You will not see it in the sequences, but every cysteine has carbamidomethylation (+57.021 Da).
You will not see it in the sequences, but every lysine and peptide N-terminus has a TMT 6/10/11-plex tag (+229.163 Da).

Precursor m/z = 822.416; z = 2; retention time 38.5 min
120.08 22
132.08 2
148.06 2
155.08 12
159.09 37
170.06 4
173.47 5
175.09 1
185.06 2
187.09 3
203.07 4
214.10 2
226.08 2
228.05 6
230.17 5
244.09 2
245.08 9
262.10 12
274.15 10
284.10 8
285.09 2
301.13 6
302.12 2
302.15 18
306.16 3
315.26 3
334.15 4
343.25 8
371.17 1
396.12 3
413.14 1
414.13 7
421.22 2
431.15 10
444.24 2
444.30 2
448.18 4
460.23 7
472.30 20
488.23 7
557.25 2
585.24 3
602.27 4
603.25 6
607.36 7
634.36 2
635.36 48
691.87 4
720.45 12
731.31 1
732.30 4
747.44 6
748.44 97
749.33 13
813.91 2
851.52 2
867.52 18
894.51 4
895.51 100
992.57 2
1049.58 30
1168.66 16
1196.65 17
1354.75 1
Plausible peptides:
* IEYLFPGFWNE (0.99)
Elemental formula: C79[13C]4H111N14[15N]O20
Calculated monoisotopic mass: 1642.8234 Da
Bonds covered: 10 of 10
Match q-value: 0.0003
Assignments: immonium F at 120.08 | y1 at 148.06 | internal PG at 155.08 | immonium W at 159.09 | whole tag at 230.17 | y2-H2O at 244.09 | y2-NH3 at 245.08 | y2 at 262.10 | internal WN at 301.13 | internal FPG at 302.15 | internal FW-CO at 306.16 | a1 at 315.26 | internal FW at 334.15 | b1 at 343.25 | y3-NH3 at 431.15 | a2 at 444.30 | y3 at 448.18 | b2 at 472.30 | internal PGFW at 488.23 | internal PGFWN at 602.27 | a3 at 607.36 | b3 at 635.36 | a4 at 720.45 | y6-H2O at 731.31 | y6-NH3 at 732.30 | b4 at 748.44 | y6 at 749.33 | precursor-NH3^2+ at 813.91 | a5 at 867.52 | b5 at 895.51 | b6 at 992.57 | b7 at 1049.58 | a8 at 1168.66 | b8 at 1196.65

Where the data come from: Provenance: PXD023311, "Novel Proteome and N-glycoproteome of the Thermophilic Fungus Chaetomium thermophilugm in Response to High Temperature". The biological source of the sample is Thermochaetoides thermophila. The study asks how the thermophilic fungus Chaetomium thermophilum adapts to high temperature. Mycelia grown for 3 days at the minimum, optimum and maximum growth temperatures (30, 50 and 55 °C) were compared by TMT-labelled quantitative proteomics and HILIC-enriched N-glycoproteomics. Sample conditions: strain: CGMCC 3.17990; material: mycelium; medium: CCM medium; time: 3 days growth; temperature: 30, 50 and 55 °C mixed in one TMT set; fraction: 13. The enzyme used for digestion was trypsin. Data were collected with HCD fragmentation on Q Exactive Plus.